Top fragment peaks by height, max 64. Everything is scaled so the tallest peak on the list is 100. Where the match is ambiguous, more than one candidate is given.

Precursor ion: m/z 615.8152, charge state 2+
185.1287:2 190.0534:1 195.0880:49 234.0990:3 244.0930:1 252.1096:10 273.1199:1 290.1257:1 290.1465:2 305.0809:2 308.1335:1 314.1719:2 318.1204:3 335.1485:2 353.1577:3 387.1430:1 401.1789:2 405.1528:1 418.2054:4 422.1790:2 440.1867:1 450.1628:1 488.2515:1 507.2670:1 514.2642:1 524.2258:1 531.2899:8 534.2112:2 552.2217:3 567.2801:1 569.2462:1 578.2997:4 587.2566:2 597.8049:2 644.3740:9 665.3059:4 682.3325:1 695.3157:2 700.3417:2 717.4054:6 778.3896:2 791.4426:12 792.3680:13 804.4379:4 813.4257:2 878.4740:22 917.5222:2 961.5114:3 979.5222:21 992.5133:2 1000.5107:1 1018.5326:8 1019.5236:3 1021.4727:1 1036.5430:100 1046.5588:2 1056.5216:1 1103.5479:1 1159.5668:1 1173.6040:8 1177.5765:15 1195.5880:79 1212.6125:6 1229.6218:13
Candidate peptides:
1. GHGTSFLLQDR - 99%
PTMs: none
Chemical formula: C53H83N17O17
Theoretical neutral mass: 1229.6153 Da
Intensity explained: 61%
Backbone bonds with an ion: 10 of 10
Taxon: Saccharomyces cerevisiae
Measured neutral mass: 1229.616 Da
Specificity: one end was not made by the enzyme
Order taken from the database: none
Ion assignments:
185.1287 2 n/a
190.0534 1 n/a
195.0880 49 b2
234.0990 3 b3-H2O
244.0930 1 int(QD)
252.1096 10 b3
273.1199 1 y2-NH3
290.1257 1 n/a
290.1465 2 y2
305.0809 2 n/a
308.1335 1 n/a
314.1719 2 n/a
318.1204 3 n/a
335.1485 2 b4-H2O
353.1577 3 b4
387.1430 1 n/a
401.1789 2 y3-NH3
405.1528 1 n/a
418.2054 4 y3
422.1790 2 b5-H2O
440.1867 1 b5
450.1628 1 n/a
488.2515 1 n/a
507.2670 1 n/a
514.2642 1 y4-NH3
524.2258 1 n/a
531.2899 8 y4
534.2112 2 n/a
552.2217 3 n/a
567.2801 1 n/a
569.2462 1 b6-H2O
578.2997 4 y10-H2O++
587.2566 2 b6
597.8049 2 n/a
644.3740 9 y5
665.3059 4 n/a
682.3325 1 b7-H2O
695.3157 2 n/a
700.3417 2 b7
717.4054 6 n/a
778.3896 2 n/a
791.4426 12 y6
792.3680 13 n/a
804.4379 4 n/a
813.4257 2 b8
878.4740 22 y7
917.5222 2 n/a
961.5114 3 y8-H2O
979.5222 21 y8
992.5133 2 n/a
1000.5107 1 n/a
1018.5326 8 y9-H2O
1019.5236 3 y9-NH3
1021.4727 1 n/a
1036.5430 100 y9
1046.5588 2 n/a
1056.5216 1 b10
1103.5479 1 n/a
1159.5668 1 n/a
1173.6040 8 y10
1177.5765 15 n/a
1195.5880 79 n/a
1212.6125 6 n/a
1229.6218 13 n/a

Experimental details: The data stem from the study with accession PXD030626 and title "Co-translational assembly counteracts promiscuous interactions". This one is from Saccharomyces cerevisiae. Strep-Tactin affinity pull-down eluates reduced (TCEP), alkylated (IAA), S-trap tryptic digestion, OASIS desalting; nano-LC C18 (50 cm) 90 min gradient, data-dependent HCD on Orbitrap Fusion Lumos. The sample: material: affinity pull-down eluate. Proteolysis: trypsin. Recorded on Orbitrap Fusion Lumos. Fragment peaks have been charge-reduced to 1+ wherever their charge could be determined.